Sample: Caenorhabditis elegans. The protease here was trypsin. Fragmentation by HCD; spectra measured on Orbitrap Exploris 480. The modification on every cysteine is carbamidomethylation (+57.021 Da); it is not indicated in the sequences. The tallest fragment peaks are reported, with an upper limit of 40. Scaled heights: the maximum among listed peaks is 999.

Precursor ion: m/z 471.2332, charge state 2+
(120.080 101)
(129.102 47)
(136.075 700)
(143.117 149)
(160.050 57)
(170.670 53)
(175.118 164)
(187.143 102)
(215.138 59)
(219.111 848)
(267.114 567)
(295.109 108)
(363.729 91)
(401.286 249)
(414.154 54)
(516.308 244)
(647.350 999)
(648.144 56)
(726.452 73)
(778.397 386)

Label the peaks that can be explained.
136.08 = immonium Y | 175.12 = y_1 | 267.11 = a_2 | 295.11 = b_2 | 401.29 = y_3 | 516.31 = y_4 | 647.35 = y_5 | 778.40 = y_6

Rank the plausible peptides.
YMMDLLR (firm)

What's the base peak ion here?
That's y_5 at m/z 647.350, in other words the last 5 residues (MDLLR), charge 1+.